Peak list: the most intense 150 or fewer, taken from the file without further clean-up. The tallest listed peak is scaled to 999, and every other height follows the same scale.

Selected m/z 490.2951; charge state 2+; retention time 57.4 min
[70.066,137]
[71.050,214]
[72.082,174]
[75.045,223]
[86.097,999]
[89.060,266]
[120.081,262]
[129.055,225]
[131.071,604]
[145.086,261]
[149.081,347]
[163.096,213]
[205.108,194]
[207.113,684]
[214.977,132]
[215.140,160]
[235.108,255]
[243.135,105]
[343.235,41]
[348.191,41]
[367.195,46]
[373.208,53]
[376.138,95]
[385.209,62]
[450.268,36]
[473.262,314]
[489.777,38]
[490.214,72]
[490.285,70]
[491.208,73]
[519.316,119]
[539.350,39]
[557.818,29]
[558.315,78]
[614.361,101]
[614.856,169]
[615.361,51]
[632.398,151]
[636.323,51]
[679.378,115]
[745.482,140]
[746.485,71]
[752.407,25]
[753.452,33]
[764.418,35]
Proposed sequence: SFLISTAIK (0.90)
PTMs: none | Calculated monoisotopic mass: 978.5750 Da | Share of listed intensity explained: 37% | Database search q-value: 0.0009 | From protein: Zinc finger protein, putative (PF3D7_1344300, C0H5H1) | Position in protein: 28-36 | Measured neutral mass: 978.576 Da | Stretches of unproven order: S1-F2, S5-K9
Peak assignments: 86.097 immonium L/I, 120.081 immonium F, 207.113 a2, 235.108 b2, 348.191 b3, 373.208 internal ISTA, 519.316 y5, 632.398 y6, 745.482 y7, 746.485 y7 M+1

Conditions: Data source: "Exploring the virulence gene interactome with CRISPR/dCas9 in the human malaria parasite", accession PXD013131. The sample was sourced from Plasmodium falciparum 3D7. Sample details: strain: 3D7. Protein digestion was performed with trypsin. Spectra from Q Exactive HF-X, fragmentation method HCD.